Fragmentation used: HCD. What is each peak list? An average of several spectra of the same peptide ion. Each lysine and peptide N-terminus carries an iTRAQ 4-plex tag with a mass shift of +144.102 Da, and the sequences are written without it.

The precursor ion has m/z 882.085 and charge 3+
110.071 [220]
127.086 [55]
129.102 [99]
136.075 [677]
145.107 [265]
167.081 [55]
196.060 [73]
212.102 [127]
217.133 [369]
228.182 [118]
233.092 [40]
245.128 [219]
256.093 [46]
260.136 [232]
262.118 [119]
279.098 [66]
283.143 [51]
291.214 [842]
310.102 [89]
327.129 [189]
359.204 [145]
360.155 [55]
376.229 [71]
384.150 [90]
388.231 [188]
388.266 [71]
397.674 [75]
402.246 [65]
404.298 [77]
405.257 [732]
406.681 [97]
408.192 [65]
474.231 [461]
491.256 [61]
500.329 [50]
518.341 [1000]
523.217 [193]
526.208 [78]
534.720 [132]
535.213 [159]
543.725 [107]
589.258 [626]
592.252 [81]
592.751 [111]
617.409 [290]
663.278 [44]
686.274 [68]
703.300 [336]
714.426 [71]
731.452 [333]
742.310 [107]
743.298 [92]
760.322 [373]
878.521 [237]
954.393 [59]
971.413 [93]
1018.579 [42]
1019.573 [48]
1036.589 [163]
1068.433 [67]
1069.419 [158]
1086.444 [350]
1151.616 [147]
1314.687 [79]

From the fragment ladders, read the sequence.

The precursor has m/z 882.085 and charge 3+, which gives a neutral mass of 2643.233 Da.

y series, C-terminal end first, starting from the mass of water plus a proton (19.018):
y1 291.214: +272.196 = K(+144.10)
y2 405.257: +114.043 = N
y3 518.341: +113.084 = L/I
y4 617.409: +99.068 = V
y5 731.452: +114.043 = N
y6 878.521: +147.069 = F
y8 1036.589: +158.068 = tentatively A + S, or G + T, order unknown
y9 1151.616: +115.027 = D
y10 1314.687: +163.071 = Y
Beyond the last y ion, up to the whole peptide (MH+): 1329.55 = a gap (residues unknown)

b series read N-terminus first; origin at a proton (1.007):
b1 260.136: +259.129 = D with the terminal +144.10
b2 359.204: +99.068 = V
b3 474.231: +115.027 = D
b4 589.258: +115.027 = D
b5 703.300: +114.042 = N
b6 760.322: +57.022 = G
b8 971.413: +211.091 = tentatively N + P, order unknown
b9 1086.444: +115.031 = D

Given the precursor mass, the b ion at 1086.444 and the y ion at 1314.687 break bonds that are 244.12 apart: tentatively F + P, or L/I + M, order unknown

Sequence with mass gaps: DVDDNG<211.091>D<244.12>YD<158.068>FNVLNK. Mass does not tell L from I, so L stands for either.

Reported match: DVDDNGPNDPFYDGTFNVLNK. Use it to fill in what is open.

The gap of 211.091 is PN, calculated 211.096.
The gap of 244.12 is PF, calculated 244.121.
The gap of 158.068 is GT, calculated 158.069.
Whole peptide: calculated 2643.233 Da, measured 2643.233.

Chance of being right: 0.99
Peak assignments: 518.341 (y3); 291.214 (y1); 405.257 (y2); 136.075 (immonium Y); 589.258 (b4); 474.231 (b3); 760.322 (b6); 217.133 (internal PF-CO); 1086.444 (b9); 703.300 (b5); 731.452 (y5); 617.409 (y4); 145.107 (tag ion); 878.521 (y6); 260.136 (b1); 245.128 (internal PF); 523.217 (internal DPFY); 327.129 (internal PND); 388.231 (y2-NH3); 1036.589 (y8); 1069.419 (b9-NH3); 1151.616 (y9); 359.204 (b2); 212.102 (internal PN); 262.118 (internal FN); 742.310 (b6-H2O); 971.413 (b8); 743.298 (b6-NH3); 384.150 (internal DNGP); 1314.687 (y10); 714.426 (y5-NH3); 686.274 (b5-NH3); 1068.433 (b9-H2O); 279.098 (internal YD); 408.192 (internal PFY); 954.393 (b8-NH3); 360.155 (internal DPF); 500.329 (y3-H2O); 1019.573 (y8-H2O M+1); 1018.579 (y8-H2O)